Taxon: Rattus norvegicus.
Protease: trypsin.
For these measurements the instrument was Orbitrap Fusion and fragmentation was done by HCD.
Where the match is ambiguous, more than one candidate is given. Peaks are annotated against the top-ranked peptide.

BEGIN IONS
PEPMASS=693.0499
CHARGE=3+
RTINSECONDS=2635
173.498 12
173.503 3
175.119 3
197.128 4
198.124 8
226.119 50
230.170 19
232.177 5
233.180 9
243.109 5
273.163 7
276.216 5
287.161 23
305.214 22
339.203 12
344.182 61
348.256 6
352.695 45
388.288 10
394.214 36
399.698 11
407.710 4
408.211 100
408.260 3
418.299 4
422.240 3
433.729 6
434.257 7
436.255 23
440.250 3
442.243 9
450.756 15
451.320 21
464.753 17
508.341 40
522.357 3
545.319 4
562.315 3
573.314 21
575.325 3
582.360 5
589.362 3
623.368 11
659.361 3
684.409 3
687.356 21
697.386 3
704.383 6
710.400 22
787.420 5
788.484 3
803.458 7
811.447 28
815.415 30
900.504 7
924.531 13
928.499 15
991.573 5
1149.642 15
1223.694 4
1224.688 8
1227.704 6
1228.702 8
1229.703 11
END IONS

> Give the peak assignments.
451.32 y(1) +K[TMTpro]
508.34 y(2) +G
623.37 y(3) +D
710.40 y(4) +S
811.45 y(5) +T
924.53 y(6) +I
1149.64 y(8) +PQ
575.33 y(8) 2+
436.26 b(1) +[TMTpro]-M
573.31 b(2) +H
287.16 b(2) 2+
687.36 b(3) +N
344.18 b(3) 2+
815.42 b(4) +Q
408.21 b(4) 2+
928.50 b(5) +I
464.75 b(5) 2+
399.70 b(4)-NH3 2+
408.26 a(1)
545.32 a(2)
659.36 a(3)
787.42 a(4)
900.50 a(5)
198.12 internal-PQ-CO
226.12 internal-PQ
243.11 internal-NQ
339.20 internal-QIP
440.25 internal-PQIT
305.21 cleaved tag

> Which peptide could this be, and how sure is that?
1. [TMTpro]-MHNQIPQITSDGK[TMTpro]: 99%

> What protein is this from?
ATP-dependent RNA helicase DDX1 (Ddx1, Q641Y8), residues 387 to 399.

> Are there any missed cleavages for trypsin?
No, none.

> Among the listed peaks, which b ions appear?
b1, b2, b3, b4 and b5.